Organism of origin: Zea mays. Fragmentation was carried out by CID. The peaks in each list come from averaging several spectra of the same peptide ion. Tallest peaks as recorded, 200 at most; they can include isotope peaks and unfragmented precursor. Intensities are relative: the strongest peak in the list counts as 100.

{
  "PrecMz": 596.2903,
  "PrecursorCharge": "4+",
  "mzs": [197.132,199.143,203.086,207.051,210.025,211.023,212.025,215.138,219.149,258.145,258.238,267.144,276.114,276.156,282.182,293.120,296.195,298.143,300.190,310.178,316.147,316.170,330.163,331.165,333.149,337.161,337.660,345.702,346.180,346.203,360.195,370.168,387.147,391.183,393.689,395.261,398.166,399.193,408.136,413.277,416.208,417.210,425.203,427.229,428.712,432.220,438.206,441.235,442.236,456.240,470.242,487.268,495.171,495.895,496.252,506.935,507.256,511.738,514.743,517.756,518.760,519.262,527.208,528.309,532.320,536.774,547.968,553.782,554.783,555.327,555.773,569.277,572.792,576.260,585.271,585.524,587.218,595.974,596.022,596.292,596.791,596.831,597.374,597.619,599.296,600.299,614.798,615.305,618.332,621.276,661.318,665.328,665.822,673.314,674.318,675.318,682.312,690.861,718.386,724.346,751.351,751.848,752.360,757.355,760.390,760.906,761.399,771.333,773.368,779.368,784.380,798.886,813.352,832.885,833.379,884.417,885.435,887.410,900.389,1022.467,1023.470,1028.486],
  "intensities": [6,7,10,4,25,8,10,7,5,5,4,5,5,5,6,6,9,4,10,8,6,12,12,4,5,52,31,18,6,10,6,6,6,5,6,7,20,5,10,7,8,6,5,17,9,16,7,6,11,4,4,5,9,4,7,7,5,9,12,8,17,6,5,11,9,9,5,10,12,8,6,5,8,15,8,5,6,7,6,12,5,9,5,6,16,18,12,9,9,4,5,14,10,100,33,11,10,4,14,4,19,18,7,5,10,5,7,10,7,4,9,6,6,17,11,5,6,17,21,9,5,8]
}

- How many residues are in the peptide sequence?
  Length: 20 residues.

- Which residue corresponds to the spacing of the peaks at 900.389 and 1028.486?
  The difference is 128.097, which corresponds to lysine (K), residue mass 128.095.

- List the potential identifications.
  ADVRLYYGDTSLKSMSYQER (0.99)

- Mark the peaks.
  m/z 258.145: a3
m/z 298.143: y4^2
m/z 333.149: y5-NH3^2
m/z 398.166: y6-H2O^2
m/z 425.203: b4-NH3
m/z 432.220: y3
m/z 441.235: b7^2
m/z 442.236: b4
m/z 514.743: y8^2
m/z 532.320: internal VRLY
m/z 555.327: b5
m/z 569.277: b10-NH3^2
m/z 596.292: precursor^4
m/z 614.798: y10^2
m/z 615.305: y10^2 M+1
m/z 665.328: y11^2
m/z 665.822: y11^2 M+1
m/z 682.312: y5
m/z 718.386: b6
m/z 751.351: y13^2
m/z 751.848: y13^2 M+1
m/z 752.360: y13^2 M+2
m/z 813.352: y6
m/z 832.885: y14^2
m/z 833.379: y14^2 M+1
m/z 885.435: b16-H2O^2
m/z 900.389: y7
m/z 1028.486: y8